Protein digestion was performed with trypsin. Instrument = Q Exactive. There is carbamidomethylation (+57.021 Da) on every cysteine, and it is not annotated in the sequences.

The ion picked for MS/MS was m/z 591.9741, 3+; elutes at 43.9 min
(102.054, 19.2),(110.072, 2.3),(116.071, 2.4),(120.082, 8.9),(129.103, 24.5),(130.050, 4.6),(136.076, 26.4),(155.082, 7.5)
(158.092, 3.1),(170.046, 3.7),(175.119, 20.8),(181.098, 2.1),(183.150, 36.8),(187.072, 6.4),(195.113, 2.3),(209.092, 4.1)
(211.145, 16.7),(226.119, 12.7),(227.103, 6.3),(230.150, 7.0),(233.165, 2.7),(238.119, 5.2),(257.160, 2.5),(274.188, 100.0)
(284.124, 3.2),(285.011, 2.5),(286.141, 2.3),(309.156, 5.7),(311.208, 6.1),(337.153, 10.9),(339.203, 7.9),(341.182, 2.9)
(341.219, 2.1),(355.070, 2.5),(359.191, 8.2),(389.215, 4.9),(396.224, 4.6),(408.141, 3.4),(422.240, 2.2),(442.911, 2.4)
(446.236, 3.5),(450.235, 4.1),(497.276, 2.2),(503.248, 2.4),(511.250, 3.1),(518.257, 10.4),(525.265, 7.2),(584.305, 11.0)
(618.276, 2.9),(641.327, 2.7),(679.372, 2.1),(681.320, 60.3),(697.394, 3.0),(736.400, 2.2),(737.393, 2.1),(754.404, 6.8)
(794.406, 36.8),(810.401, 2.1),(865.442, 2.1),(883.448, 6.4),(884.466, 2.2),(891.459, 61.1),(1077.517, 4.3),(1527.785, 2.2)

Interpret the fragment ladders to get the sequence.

The 3+ precursor at m/z 591.9741 corresponds to a neutral mass of 1772.900 Da.

With water plus a proton (19.018) as the starting point, the y ladder from the C-terminus reads:
y1 175.119: +156.101 = R
y2 274.188: +99.069 = V
y3 389.215: +115.027 = D
y4 518.257: +129.042 = E
y5 681.320: +163.063 = Y
y6 794.406: +113.086 = L/I
y7 891.459: +97.053 = P
y9 1077.517: +186.058 = a gap that may be A + D, or E + G (this step gives no order)
Step from the final y ion to the whole peptide (MH+): 696.39 = a stretch that the mass alone does not identify

We read the b series from the N-terminus, starting from a proton (1.007):
b2 230.150: +229.143 = a gap that may be K + T (this step gives no order)
b3 359.191: +129.041 = E
b? 584.305: +225.114 = a gap that may be P + Q (this step gives no order)
b? 697.394: +113.089 = L/I
b? 754.404: +57.010 = G
b? 883.448: +129.044 = E

Together the steps give [gap 229.143]E[gap 225.114]LGEPLYEDVR, with each open stretch written as its mass. Leu and Ile weigh the same, so both are written L.

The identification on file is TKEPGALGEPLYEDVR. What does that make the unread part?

229.143 = TK (calculated 229.143)
225.114 = PGA (calculated 225.111)
Total: 1772.894 Da calculated, 1772.900 Da from the precursor.

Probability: 99%
Peaks accounted for:
102.054,Imm-E
136.076,Imm-Y
155.082,int PG
158.092,y1-NH3
175.119,y1
183.150,int PL-CO
187.072,int GE
195.113,y3++
209.092,int EP-H2O
211.145,int PL
226.119,int PGA
227.103,int EP
230.150,b2
257.160,y2-NH3
274.188,y2
284.124,int EPG
339.203,int PGAL
341.182,b3-H2O
359.191,b3
389.215,y3
396.224,int PGALG
408.141,int YED
446.236,y7++
503.248,int EPLY
518.257,y4
525.265,int PGALGE
584.305,b6
618.276,int PLYED
679.372,b7-H2O
681.320,y5
697.394,b7
736.400,b8-H2O
737.393,b8-NH3
754.404,b8
794.406,y6
865.442,b9-H2O
883.448,b9
891.459,y7
1077.517,y9